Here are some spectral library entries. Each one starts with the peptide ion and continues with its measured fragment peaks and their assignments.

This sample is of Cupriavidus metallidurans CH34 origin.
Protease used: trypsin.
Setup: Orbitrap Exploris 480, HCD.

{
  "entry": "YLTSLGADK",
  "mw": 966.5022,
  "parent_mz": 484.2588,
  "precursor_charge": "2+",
  "moz": [942.469, 804.443, 769.417, 692.360, 691.365, 627.358, 598.367, 590.315, 537.289, 514.270, 503.281, 499.301, 390.198, 284.166, 277.155, 269.150, 262.140, 249.160, 242.149, 235.119, 226.118, 220.621, 215.140, 213.087, 201.123, 200.103, 197.128, 189.088, 187.072, 186.124, 185.129, 185.092, 183.114, 181.097, 175.119, 173.129, 173.092, 171.113, 171.076, 169.134, 169.097, 161.092, 159.076, 158.092, 157.134, 155.081, 147.113, 143.118, 143.082, 141.103, 136.076, 131.081, 130.086, 129.102, 129.066, 127.087, 122.081, 120.081, 116.071, 115.087, 110.071, 104.053, 102.055, 101.071],
  "height": [4, 7, 5, 8, 30, 5, 10, 10, 9, 6, 7, 14, 12, 6, 7, 7, 9, 31, 6, 4, 5, 5, 5, 5, 13, 4, 7, 7, 5, 11, 5, 6, 5, 5, 26, 8, 6, 16, 9, 7, 5, 8, 8, 6, 8, 5, 22, 8, 10, 7, 100, 15, 15, 42, 7, 4, 5, 20, 12, 4, 44, 7, 8, 11],
  "assignment": ["", "y(8)", "", "", "y(7)", "", "", "y(6)", "", "", "y(5)", "", "y(4)", "", "b(2)", "", "y(2)", "a(2)", "int. LGA", "", "", "", "", "", "", "", "", "", "", "", "", "", "", "", "", "", "", "", "", "", "", "", "", "", "", "", "y(1)", "", "", "", "Y immonium", "", "y(1)-NH3", "y(1)-H2O", "", "", "", "", "", "", "", "", "", ""]
}
Chance of being right: 99%

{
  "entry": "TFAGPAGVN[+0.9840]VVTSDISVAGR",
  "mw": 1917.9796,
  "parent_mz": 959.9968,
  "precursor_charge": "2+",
  "moz": [1670.885, 1600.823, 1599.842, 1542.818, 1447.759, 1445.766, 1374.727, 1373.745, 1317.700, 1316.716, 1218.636, 1217.648, 1201.618, 1200.620, 1103.604, 1004.537, 905.467, 887.454, 804.423, 800.923, 771.915, 717.387, 701.369, 683.353, 667.341, 602.365, 596.313, 584.274, 568.291, 550.275, 539.280, 527.259, 497.236, 489.279, 479.224, 456.224, 453.245, 440.214, 425.249, 422.205, 402.248, 382.210, 377.182, 354.221, 354.174, 325.185, 320.160, 309.156, 303.178, 302.149, 297.192, 297.155, 283.141, 269.160, 252.136, 249.123, 243.145, 232.140, 226.119, 221.128, 175.119, 169.097, 158.093, 155.081],
  "height": [10, 12, 13, 21, 4, 16, 57, 7, 24, 5, 100, 15, 7, 4, 41, 62, 60, 4, 19, 4, 9, 7, 4, 5, 4, 35, 4, 9, 4, 4, 6, 9, 5, 15, 5, 8, 7, 17, 8, 5, 4, 10, 6, 13, 7, 10, 6, 6, 13, 5, 12, 5, 7, 4, 4, 26, 6, 9, 33, 41, 11, 9, 4, 9],
  "assignment": ["y(18)", "", "y(17)", "y(16)", "", "y(15)", "y(14)", "", "y(13)", "", "y(12)", "", "y(12)-NH3", "y(12)-H2O", "y(11)", "y(10)", "y(9)", "y(9)-H2O", "y(8)", "", "y(16) 2+", "y(7)", "b(8)", "b(8)-H2O", "", "y(6)", "", "b(7)-H2O", "", "", "int. PAGVN[+0.9840]V", "b(6)-H2O", "", "y(5)", "", "b(5)-H2O", "", "int. PAGVN[+0.9840]", "", "", "y(4)", "", "b(4)", "", "", "", "b(3)", "", "y(3)", "b(3)-H2O", "", "int. AGPA", "int. GPAG", "", "", "b(2)", "", "y(2)", "int. AGP", "a(2)", "y(1)", "int. PA", "y(1)-NH3", "int. GP"]
}
Chance of being right: 99%

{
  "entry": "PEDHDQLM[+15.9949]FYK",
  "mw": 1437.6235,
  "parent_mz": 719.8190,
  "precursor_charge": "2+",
  "moz": [1277.582, 1148.524, 1066.485, 1065.467, 1037.462, 1033.507, 982.394, 960.459, 918.401, 900.396, 896.455, 859.468, 845.429, 835.359, 828.531, 818.346, 807.371, 781.435, 722.273, 702.413, 689.434, 687.825, 669.805, 662.283, 630.290, 609.254, 606.771, 604.281, 594.218, 574.781, 549.253, 545.315, 540.280, 502.290, 494.241, 491.701, 479.190, 457.245, 451.192, 446.254, 445.247, 418.254, 418.185, 404.185, 371.245, 370.242, 368.119, 342.125, 334.167, 332.164, 310.176, 283.145, 274.186, 257.161, 253.093, 227.102, 217.135, 214.156, 201.123, 199.108, 197.128, 196.145, 175.118, 158.092],
  "height": [17, 25, 15, 32, 13, 30, 35, 19, 38, 17, 31, 13, 21, 51, 13, 16, 21, 14, 43, 27, 17, 42, 16, 16, 31, 15, 23, 23, 41, 19, 18, 20, 23, 16, 15, 47, 14, 40, 26, 36, 16, 20, 35, 15, 17, 14, 18, 56, 14, 67, 91, 23, 13, 38, 29, 32, 14, 24, 30, 50, 13, 18, 100, 28],
  "assignment": ["y(10)-CH4SO", "", "", "b(9)-CH4SO", "", "y(8)-CH4SO", "b(8)", "y(7)", "b(8)-CH4SO", "", "y(7)-CH4SO", "", "y(6)", "b(7)", "", "", "", "", "b(6)", "", "", "parent-CH4SO 2+", "", "y(10)-H2O 2+", "", "", "y(9) 2+", "y(4)", "b(5)", "", "y(8) 2+", "", "y(4)-CH4SO", "", "", "b(8) 2+", "b(4)", "y(3)", "a(4)", "", "", "", "b(7) 2+", "", "", "", "int. DHD", "b(3)", "", "", "y(2)", "", "", "", "", "b(2)", "", "", "", "a(2)", "", "", "", ""]
}
Chance of being right: 99%

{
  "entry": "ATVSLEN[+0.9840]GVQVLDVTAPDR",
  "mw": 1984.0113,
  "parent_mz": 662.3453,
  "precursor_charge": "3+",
  "moz": [1079.576, 1000.504, 985.519, 909.463, 886.459, 872.452, 829.422, 773.378, 695.356, 691.334, 659.350, 658.357, 602.318, 560.293, 559.282, 484.230, 458.237, 418.187, 400.185, 387.201, 370.173, 355.158, 330.168, 283.143, 261.160, 254.150, 244.132, 233.096, 229.118, 228.133, 216.098, 215.139, 201.123, 199.180, 187.145, 187.108, 187.072, 186.124, 185.165, 185.127, 185.092, 183.112, 175.119, 173.128, 173.091, 171.114, 169.097, 159.092, 159.077, 158.093, 157.133, 157.096, 155.081],
  "height": [10, 16, 15, 10, 42, 13, 9, 100, 9, 11, 9, 44, 9, 15, 65, 13, 33, 9, 11, 32, 21, 11, 8, 9, 10, 29, 9, 8, 19, 13, 10, 11, 28, 12, 9, 19, 9, 8, 12, 11, 9, 14, 80, 44, 15, 10, 11, 26, 10, 8, 15, 8, 15],
  "assignment": ["", "b(10)", "y(9)", "", "y(8)", "b(9)", "", "b(8)", "", "", "", "y(6)", "", "", "y(5)", "", "y(4)", "", "int. N[+0.9840]GVQ", "y(3)", "y(3)-NH3", "", "int. SLE", "", "", "b(3)-H2O", "", "", "int. LD", "int. VQ", "", "", "int. TV", "", "", "int. VS", "", "", "", "", "", "int. TV-H2O", "y(1)", "int. TV-CO", "b(2)", "", "int. AP", "", "", "y(1)-NH3", "", "int. GV", "b(2)-H2O"]
}
Chance of being right: 90%

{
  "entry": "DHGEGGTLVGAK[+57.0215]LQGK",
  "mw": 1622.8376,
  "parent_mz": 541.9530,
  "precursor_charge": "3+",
  "moz": [1421.353, 945.431, 875.394, 866.392, 857.514, 822.370, 810.349, 767.336, 758.451, 749.324, 746.353, 697.265, 691.326, 654.248, 636.234, 633.265, 630.386, 576.303, 568.216, 555.319, 553.197, 525.274, 510.296, 509.740, 505.235, 504.220, 477.232, 473.707, 453.195, 445.277, 439.154, 389.199, 379.729, 372.180, 332.194, 314.179, 272.124, 262.139, 261.126, 253.093, 240.138, 233.132, 225.100, 215.139, 201.088, 197.129, 186.123, 175.119, 173.130, 173.092, 169.134, 169.096, 155.082],
  "height": [12, 14, 19, 13, 27, 55, 36, 35, 100, 23, 39, 37, 35, 43, 60, 55, 17, 13, 21, 16, 20, 31, 11, 12, 12, 22, 23, 11, 18, 18, 12, 12, 23, 18, 15, 14, 40, 11, 21, 51, 14, 92, 16, 25, 17, 40, 31, 36, 10, 14, 33, 13, 13],
  "assignment": ["", "", "", "b(9)", "y(8)", "", "", "b(8)", "y(7)", "b(8)-H2O", "", "", "", "b(7)", "b(7)-H2O", "", "y(5)", "", "", "", "b(6)", "", "", "", "", "", "", "", "", "y(4)", "b(4)", "", "y(7) 2+", "", "y(3)", "y(3)-H2O", "", "", "", "b(2)", "", "", "a(2)", "", "", "", "y(2)-H2O", "", "", "", "", "", ""]
}
Chance of being right: 90%